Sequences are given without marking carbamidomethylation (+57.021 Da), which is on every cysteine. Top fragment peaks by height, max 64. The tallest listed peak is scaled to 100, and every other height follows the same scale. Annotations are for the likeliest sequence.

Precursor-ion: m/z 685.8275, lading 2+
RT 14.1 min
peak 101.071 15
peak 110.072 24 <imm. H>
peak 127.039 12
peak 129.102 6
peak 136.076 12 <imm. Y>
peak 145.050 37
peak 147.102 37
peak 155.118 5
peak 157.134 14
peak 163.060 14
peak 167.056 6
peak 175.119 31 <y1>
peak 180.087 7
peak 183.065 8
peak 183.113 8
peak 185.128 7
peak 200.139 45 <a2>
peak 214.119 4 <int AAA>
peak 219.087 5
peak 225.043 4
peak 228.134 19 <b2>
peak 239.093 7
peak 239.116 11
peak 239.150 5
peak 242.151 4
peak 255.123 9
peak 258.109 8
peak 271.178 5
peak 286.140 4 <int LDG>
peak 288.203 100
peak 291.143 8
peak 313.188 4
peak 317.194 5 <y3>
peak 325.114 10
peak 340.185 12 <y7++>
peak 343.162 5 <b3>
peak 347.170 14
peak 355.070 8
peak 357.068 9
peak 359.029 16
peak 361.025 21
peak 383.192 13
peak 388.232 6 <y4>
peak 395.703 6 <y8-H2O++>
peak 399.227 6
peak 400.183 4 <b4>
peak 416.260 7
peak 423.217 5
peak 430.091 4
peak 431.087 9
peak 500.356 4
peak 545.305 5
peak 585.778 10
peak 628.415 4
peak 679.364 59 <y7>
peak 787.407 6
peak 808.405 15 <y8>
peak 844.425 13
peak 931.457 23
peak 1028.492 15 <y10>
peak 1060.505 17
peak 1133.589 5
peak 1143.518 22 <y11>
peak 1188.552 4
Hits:
- NLDGYEPGHAAAR: very high
Chemical formula: C58H87N19O20; Calculated monoisotopic mass: 1369.6375 Da; Precursor error: +2.2 ppm; Cleavages seen: 8 of 12; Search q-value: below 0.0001; Protein's organism: Chlamydomonas reinhardtii; Precursor neutral mass: 1369.640 Da

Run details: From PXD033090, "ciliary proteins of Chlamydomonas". Derived from Chlamydomonas reinhardtii. Recorded for this sample: strain: 21gr (CC-1690, mt+); genotype: wild type; material: cilia. The peptides come from proteins digested with trypsin. Mass spectrometer: Q Exactive HF. Fragmentation method: HCD.